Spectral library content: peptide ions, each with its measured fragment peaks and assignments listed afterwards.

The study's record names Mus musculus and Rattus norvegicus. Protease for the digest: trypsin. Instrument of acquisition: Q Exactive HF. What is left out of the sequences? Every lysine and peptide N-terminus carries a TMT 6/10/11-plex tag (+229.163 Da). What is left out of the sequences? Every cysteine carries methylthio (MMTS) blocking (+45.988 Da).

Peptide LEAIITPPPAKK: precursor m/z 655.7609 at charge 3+
110.071 14
120.080 15
136.075 9
175.118 17
183.148 4
188.159 11
230.169 100 whole tag
240.096 4
282.143 4
288.201 25
315.257 4 a1
326.169 12
329.237 10
343.252 9 b1
353.180 9
376.273 36 y1
447.310 5
450.235 4
472.295 17 b2
480.262 5
489.356 14
515.254 10
536.805 8
543.329 24 b3
548.319 12
548.366 12 y6^2+
623.401 4 int PPAK
643.326 12
727.334 11
747.437 4
769.497 9 b5
810.450 5
836.385 9
862.468 8
870.541 5 b6
871.554 7
901.617 10 y4
998.679 4 y5
1023.396 23
1095.724 10 y6
Confidence: near certain

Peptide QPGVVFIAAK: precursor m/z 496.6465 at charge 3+
120.080 100 imm. F
155.080 6 int PG
173.149 4
176.159 6
186.152 4
188.159 6
219.147 4
230.169 85 whole tag
233.163 13
247.195 6
254.148 6 int PGV
292.190 4
306.188 5
330.232 26 a1
331.215 6
343.252 4
355.721 7
358.226 83 b1
359.211 10
376.273 63 y1
386.257 4
447.310 67 y2
472.294 11
475.342 13
484.306 4 a3
512.300 49 b3
514.862 5
518.347 94 y3
573.315 4
583.373 22 a4
590.366 4
609.306 4
611.368 81 b4
626.367 15
631.431 22 y4
671.463 10
682.440 6 a5
710.436 78 b5
778.496 9 y5
857.504 53 b6
Confidence: near certain

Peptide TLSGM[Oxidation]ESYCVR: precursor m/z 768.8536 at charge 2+
115.086 1
116.070 1
136.075 7 imm. Y
158.091 3 y1-17
173.149 1
175.118 8 y1
176.159 1
186.151 1
188.158 2
199.154 3
221.076 3
230.169 14 whole tag
243.143 3
257.159 1 y2-17
287.189 3
303.220 5 a1
317.199 1
331.216 6 b1
444.299 3 b2
531.328 1 b3
544.325 1
588.350 4 b4
673.274 2 y5
693.834 1
699.844 1
727.849 3
736.350 5
736.853 100 prec-64^2+
736.914 4
759.843 2 prec-18^2+
760.362 1
800.430 3 b6-64
1142.488 2 y10-64
1314.573 1
1315.569 4
1317.575 3
Confidence: near certain